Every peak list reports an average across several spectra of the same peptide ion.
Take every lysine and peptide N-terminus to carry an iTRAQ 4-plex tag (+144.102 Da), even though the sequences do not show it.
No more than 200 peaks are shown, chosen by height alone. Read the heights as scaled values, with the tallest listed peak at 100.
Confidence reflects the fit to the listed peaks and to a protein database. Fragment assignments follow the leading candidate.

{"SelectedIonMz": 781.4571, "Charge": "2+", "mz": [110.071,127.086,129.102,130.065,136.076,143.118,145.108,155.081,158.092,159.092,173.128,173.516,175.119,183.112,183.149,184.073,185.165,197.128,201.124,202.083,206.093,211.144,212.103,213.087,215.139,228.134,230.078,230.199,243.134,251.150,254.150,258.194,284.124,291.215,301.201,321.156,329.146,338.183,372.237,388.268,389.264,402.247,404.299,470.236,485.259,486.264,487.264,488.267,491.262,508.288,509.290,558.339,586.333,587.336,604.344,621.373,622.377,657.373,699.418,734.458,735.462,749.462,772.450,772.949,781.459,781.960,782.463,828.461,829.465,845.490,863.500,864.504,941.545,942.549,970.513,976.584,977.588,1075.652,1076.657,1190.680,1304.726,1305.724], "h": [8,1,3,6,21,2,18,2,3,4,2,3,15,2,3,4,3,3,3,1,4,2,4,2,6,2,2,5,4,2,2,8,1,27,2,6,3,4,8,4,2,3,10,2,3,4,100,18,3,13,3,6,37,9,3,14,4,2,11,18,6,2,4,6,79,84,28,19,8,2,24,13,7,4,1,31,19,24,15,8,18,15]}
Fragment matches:
175.119	y1
338.183	y2
508.288	y4
621.373	y5
734.458	y6
863.500	y7
976.584	y8
1075.652	y9
1190.680	y10
1304.726	y11
258.194	b1
372.237	b2
487.264	b3
586.333	b4
699.418	b5
828.461	b6
941.545	b7
158.092	y1-NH3
321.156	y2-NH3
491.262	y4-NH3
604.344	y5-NH3
845.490	y7-H2O
470.236	b3-NH3
230.199	a1
558.339	a4
772.450	parent-H2O 2+
772.949	parent-NH3 2+
781.459	parent 2+
202.083	int ND-CO
215.139	int IE-CO
230.078	int ND
243.134	int IE
329.146	int NDV
136.076	immonium Y
145.108	whole tag
488.267	b3 iso1
509.290	y4 iso1
587.336	b4 iso1
622.377	y5 iso1
735.462	y6 iso1
781.960	parent 2+ iso1
782.463	parent 2+ iso2
829.465	b6 iso1
864.504	y7 iso1
942.549	b7 iso1
977.588	y8 iso1
1076.657	y9 iso1
1305.724	y11 iso1
Putative peptide: LNDVIEIIGIYR
Reliability: 99%
PTMs: only the fixed ones; Formula: C69[13C]3H120N17[15N]O20; Theoretical neutral mass: 1560.8997 Da; Cleavages seen: 10 of 11; Stretches of unproven order: G9-I10

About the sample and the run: Organism: Plasmodium falciparum. Peptides were fragmented with HCD.